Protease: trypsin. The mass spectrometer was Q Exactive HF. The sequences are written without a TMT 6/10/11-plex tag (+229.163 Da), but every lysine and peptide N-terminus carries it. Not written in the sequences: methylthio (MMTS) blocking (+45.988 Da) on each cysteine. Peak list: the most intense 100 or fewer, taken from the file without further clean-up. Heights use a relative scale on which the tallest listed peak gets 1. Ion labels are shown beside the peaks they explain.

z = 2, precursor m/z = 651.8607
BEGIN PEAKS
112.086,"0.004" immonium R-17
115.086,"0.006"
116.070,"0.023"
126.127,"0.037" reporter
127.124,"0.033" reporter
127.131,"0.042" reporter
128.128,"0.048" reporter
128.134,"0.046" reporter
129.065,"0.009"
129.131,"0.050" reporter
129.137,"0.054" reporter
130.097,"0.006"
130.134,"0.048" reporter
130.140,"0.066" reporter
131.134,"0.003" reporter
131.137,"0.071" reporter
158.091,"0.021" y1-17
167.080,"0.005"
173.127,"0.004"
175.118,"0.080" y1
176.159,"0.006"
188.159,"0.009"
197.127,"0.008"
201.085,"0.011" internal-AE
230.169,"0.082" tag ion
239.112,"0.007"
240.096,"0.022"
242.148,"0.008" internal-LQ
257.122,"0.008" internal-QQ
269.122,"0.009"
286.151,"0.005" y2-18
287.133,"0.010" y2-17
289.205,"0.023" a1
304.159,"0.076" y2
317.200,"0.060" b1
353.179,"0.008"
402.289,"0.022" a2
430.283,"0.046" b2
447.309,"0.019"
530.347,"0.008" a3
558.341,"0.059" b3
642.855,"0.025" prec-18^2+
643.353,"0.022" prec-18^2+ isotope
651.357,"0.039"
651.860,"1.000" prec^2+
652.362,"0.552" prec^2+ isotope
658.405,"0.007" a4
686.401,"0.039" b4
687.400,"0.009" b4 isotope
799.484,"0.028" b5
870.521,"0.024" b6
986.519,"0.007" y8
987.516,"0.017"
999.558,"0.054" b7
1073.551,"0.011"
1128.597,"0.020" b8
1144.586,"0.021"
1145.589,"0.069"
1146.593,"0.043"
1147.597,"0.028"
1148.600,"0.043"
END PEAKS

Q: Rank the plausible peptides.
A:
- SLQQLAEER, almost certain, 99%

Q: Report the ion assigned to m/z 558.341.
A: The ion b3 accounts for m/z 558.341: the first 3 residues (SLQ), charge 1+.

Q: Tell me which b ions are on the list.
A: b1, b2, b3, b4, b5, b6, b7 and b8.

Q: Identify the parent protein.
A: Spectrin alpha chain, non-erythrocytic 1 (Sptan1, P16546, Mus musculus), residues 1217 to 1225 (other genes whose proteins hold it: 3).